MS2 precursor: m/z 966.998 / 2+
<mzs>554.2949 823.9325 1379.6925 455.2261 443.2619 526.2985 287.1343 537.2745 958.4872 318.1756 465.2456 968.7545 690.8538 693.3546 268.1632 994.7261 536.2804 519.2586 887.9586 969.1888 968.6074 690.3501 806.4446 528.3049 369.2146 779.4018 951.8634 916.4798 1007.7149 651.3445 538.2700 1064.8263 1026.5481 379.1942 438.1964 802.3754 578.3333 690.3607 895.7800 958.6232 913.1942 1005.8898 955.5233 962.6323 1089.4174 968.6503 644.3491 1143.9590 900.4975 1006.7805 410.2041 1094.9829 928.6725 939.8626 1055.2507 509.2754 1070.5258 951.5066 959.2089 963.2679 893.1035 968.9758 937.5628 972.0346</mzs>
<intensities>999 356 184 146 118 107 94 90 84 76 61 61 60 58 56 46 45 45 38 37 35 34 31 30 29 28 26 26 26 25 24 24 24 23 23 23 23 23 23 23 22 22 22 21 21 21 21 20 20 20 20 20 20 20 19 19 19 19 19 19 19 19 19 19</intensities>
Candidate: TGQPAVPQSNFLDLFKGN, 0.99
Modified residues: none | Elemental formula: C87H133N23O27 | Calculated monoisotopic mass: 1931.9741 Da | Cleavages seen: 12 of 17 | Observed mass: 1931.981 Da | Order taken from the database: P4-A5, S9-F11, K16-N18
Fragment annotation:
internal PAV	268.1632
b3	287.1343
y3	318.1756
b5-NH3	438.1964
b5	455.2261
y4	465.2456
a6	526.2985
b6-H2O	536.2804
b6-NH3	537.2745
b6	554.2949
y5	578.3333
b7	651.3445
y12++	690.3501
y6	693.3546
b8	779.4018
y7	806.4446
y15++	823.9325
y16++	887.9586
y17++	916.4798
prec-NH3++	958.4872
y12	1379.6925

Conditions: The sample under study is from Mus musculus. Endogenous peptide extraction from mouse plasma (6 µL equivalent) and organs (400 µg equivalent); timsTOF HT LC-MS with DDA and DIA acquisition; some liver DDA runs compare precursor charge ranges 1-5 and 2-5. Sample conditions: material: kidney; extract: endogenous peptide extract. Digestion protocol: none (no protease). The mass spectrometer was timsTOF HT.